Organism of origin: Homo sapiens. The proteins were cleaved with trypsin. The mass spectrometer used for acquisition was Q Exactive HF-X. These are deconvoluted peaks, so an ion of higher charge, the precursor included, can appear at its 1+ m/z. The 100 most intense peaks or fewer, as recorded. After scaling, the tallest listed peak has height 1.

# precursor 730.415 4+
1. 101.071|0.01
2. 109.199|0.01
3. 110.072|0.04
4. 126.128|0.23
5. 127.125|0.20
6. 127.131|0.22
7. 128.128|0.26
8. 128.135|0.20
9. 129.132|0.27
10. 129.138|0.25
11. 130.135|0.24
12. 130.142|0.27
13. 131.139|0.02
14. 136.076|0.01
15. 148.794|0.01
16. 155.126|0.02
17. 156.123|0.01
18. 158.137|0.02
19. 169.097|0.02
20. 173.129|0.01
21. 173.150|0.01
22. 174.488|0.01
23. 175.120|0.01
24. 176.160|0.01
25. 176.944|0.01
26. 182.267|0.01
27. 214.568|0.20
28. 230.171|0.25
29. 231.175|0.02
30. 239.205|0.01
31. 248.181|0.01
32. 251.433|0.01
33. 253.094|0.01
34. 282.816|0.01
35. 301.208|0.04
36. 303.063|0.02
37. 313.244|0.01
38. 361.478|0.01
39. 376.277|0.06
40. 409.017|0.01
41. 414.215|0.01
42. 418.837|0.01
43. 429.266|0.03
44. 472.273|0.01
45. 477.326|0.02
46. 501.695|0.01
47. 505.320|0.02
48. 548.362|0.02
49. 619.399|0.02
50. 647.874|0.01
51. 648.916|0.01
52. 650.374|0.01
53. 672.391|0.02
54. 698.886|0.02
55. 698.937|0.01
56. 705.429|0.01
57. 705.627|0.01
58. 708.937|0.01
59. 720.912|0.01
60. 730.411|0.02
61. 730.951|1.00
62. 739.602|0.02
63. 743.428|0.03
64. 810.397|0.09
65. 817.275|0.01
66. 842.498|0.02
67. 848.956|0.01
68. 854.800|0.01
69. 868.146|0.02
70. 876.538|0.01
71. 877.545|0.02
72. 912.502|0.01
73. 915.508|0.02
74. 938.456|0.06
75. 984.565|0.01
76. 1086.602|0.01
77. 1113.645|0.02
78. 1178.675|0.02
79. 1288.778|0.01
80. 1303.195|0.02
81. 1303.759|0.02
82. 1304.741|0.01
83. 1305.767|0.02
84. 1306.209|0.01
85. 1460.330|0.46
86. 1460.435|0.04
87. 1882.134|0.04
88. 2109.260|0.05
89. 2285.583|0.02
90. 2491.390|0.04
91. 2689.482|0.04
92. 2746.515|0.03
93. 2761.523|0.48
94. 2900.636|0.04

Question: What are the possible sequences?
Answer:
* [+229.1629]-AQHEDQVEQYK[+229.1629]K[+229.1629]ELEK[+229.1629], probability 0.99

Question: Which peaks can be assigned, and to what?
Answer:
* 101.07 = imm. Q
* 110.07 = imm. H
* 126.13 = reporter ion
* 127.13 = reporter ion
* 127.13 = reporter ion
* 128.13 = reporter ion
* 128.14 = reporter ion
* 129.13 = reporter ion
* 129.14 = reporter ion
* 130.14 = reporter ion
* 130.14 = reporter ion
* 131.14 = reporter ion
* 136.08 = imm. Y
* 230.17 = intact tag
* 231.18 = intact tag M+1
* 301.21 = b1
* 376.28 = y1
* 429.27 = b2
* 505.32 = y2
* 810.40 = b5
* 938.46 = b6
* 1086.60 = b12^2+
* 1882.13 = y9
* 2109.26 = y11

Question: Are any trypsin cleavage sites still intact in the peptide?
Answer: 2, namely after K11 and K12.

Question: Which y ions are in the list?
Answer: y1, y2, y9 and y11.

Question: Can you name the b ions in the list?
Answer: b1, b2, b5, b6 and b12.